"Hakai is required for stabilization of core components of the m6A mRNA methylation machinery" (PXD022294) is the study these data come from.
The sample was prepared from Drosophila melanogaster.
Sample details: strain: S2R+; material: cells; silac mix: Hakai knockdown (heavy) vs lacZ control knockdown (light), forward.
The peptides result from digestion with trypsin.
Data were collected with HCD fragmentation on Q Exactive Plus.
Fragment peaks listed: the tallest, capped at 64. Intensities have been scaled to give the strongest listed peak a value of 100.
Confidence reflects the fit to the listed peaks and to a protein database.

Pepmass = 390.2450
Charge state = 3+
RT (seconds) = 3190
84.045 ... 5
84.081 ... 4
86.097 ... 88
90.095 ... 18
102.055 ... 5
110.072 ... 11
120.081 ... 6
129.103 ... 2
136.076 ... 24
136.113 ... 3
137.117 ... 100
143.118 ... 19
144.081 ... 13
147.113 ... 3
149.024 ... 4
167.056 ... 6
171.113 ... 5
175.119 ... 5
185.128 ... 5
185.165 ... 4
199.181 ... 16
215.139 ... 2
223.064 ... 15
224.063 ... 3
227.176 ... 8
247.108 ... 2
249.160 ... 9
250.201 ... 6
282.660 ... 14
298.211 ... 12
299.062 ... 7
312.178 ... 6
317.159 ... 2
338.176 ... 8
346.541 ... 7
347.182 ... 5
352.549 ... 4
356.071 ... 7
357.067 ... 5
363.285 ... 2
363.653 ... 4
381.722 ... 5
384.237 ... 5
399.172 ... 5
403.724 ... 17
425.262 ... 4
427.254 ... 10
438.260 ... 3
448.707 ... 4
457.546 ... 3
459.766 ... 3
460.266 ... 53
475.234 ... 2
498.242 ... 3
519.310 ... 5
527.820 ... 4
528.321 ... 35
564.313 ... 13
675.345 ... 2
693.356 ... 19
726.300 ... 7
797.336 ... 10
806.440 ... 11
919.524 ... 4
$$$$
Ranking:
- LK[Label:13C(6)15N(2)]LLEHELR[Label:13C(6)15N(4)] [confident]
Mods: a heavy SILAC label on K2 and a heavy SILAC label on R9 | Chemical formula: C40[13C]12H91N9[15N]6O14 | Bonds covered: 8 of 8 | Residues the ladder does not order: none
Fragment ions: 84.045 Imm-E-H2O | 86.097 Imm-L/I | 102.055 Imm-E | 110.072 Imm-H | 185.128 y1 | 199.181 int. LL-CO | 227.176 int. LL | 250.201 b2 | 282.660 y4++ | 298.211 y2 | 338.176 y5-H2O++ | 347.182 y5++ | 352.549 y8+++ | 363.285 b3 | 384.237 p-H2O+++ | 403.724 y6++ | 427.254 y3 | 460.266 y7++ | 519.310 y8-H2O++ | 528.321 y8++ | 564.313 y4 | 675.345 y5-H2O | 693.356 y5 | 806.440 y6 | 919.524 y7